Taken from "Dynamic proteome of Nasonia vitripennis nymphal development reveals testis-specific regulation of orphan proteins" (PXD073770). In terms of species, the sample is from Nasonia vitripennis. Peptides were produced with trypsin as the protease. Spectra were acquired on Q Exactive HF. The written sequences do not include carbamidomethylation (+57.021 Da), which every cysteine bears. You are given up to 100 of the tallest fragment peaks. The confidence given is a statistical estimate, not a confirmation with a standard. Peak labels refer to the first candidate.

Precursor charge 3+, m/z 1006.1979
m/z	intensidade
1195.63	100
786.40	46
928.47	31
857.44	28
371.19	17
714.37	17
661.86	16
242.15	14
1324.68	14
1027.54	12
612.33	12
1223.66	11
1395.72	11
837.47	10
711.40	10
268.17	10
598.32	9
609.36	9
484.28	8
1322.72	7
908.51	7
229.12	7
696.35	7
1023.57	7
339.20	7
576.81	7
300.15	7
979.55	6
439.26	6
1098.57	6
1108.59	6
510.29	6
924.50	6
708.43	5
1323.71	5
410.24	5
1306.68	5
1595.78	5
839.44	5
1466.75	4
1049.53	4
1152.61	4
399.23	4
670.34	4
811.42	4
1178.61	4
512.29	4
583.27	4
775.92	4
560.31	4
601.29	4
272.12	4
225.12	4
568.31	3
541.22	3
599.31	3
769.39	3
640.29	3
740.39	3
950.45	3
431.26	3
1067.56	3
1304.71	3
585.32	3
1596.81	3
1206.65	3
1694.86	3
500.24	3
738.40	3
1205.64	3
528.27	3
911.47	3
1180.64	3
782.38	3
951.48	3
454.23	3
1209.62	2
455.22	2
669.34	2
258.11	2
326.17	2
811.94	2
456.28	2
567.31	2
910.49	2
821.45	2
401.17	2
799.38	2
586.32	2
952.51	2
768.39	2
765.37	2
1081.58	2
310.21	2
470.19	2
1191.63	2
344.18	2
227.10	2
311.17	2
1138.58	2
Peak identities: {"431.26": "y4+", "560.31": "y5+ +E", "786.40": "y7+ +PE", "857.44": "y8+ +A", "928.47": "y9+ +A", "1027.54": "y10+ +V", "1098.57": "y11+ +A", "1195.63": "y12+ +P", "598.32": "y12++", "1324.68": "y13+ +E", "1395.72": "y14+ +A", "1466.75": "y15+ +A", "1595.78": "y16+ +E", "1694.86": "y17+ +V", "1323.71": "y26++", "242.15": "b2+ +LQ", "371.19": "b3+ +E", "484.28": "b4+ +I", "585.32": "b5+ +T", "714.37": "b6+ +E", "811.42": "b7+ +P", "924.50": "b8+ +I", "1023.57": "b9+ +V", "1152.61": "b10+ +E", "1223.66": "b11+ +A", "1322.72": "b12+ +V", "768.39": "y7-H2O+", "1178.61": "y12-NH3+", "1306.68": "y13-H2O+", "225.12": "b2-NH3+", "567.31": "b5-H2O+", "568.31": "b5-NH3+", "696.35": "b6-H2O+", "1205.64": "b11-H2O+", "1304.71": "b12-H2O+", "456.28": "a4+", "227.10": "int EP", "229.12": "int VE", "258.11": "int QE", "268.17": "int PAV", "272.12": "int EAA", "300.15": "int VEA", "310.21": "int PIV", "326.17": "int EIT-H2O", "339.20": "int PAVA", "344.18": "int EIT", "399.23": "int VEAV", "401.17": "int EAAE", "410.24": "int PAVAA", "439.26": "int EPIV", "470.19": "int PEEN", "510.29": "int PIVEA", "609.36": "int PIVEAV", "640.29": "int PEENAV", "1206.65": "b11-H2O+ 13C"}
Match: LQEITEPIVEAVVEAAEPAVAAPEENAVK (prob. 99%)
Mods: none | Elemental formula: C133H218N32O47 | Calculated mass: 3015.5652 Da | Error: +2.2 ppm | Share of listed intensity explained: 74% | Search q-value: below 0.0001 | Source protein: Lipocalin/cytosolic fatty-acid binding domain-containing protein (A0A7M6UFL2) | Residues: 265-293 | Organism: Nasonia vitripennis | Measured neutral mass: 3015.572 Da | Residues whose order the peaks leave open: L1-Q2, P23-E24, N26-K29